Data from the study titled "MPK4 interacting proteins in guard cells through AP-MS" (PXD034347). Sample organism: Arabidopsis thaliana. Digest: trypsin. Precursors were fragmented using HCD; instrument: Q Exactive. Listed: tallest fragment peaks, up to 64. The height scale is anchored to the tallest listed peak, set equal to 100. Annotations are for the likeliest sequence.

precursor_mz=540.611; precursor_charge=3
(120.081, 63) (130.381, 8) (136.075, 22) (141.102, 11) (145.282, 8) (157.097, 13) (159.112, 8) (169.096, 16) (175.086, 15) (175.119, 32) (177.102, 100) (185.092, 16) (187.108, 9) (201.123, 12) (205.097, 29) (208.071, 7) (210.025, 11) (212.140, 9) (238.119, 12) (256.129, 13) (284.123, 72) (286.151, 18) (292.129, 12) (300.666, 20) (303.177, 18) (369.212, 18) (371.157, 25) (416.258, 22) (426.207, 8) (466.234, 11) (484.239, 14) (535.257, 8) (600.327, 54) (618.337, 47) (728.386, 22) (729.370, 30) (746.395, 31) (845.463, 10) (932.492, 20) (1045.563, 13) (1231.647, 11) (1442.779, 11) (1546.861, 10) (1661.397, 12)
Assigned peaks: 175.119 y1 +R, 303.177 y2 +Q, 416.258 y3 +L, 618.337 y4 +W(ox), 746.395 y5 +Q, 845.463 y6 +V, 932.492 y7 +S, 1045.563 y8 +I, 1231.647 y10 +AD, 205.097 b2 +GF, 292.129 b3 +S, 286.151 y2-NH3, 600.327 y4-H2O, 729.370 y5-NH3, 177.102 a2, 141.102 internal PA-CO, 157.097 internal SP-CO, 159.112 internal SV-CO, 169.096 internal PA, 185.092 internal SP, 187.108 internal SV, 201.123 internal IS, 238.119 internal SPA-H2O, 256.129 internal SPA, 284.123 internal PAD, 371.157 internal SPAD, 484.239 internal PADIS, 120.081 Imm-F
Best hit: GFSPADISVQW(ox)LQR
Estimated probability: 0.90
PTMs: oxidation on W11 | Formula: C73H110N20O22 | Backbone bonds with an ion: 11 of 13 | Measured neutral mass: 1618.811 Da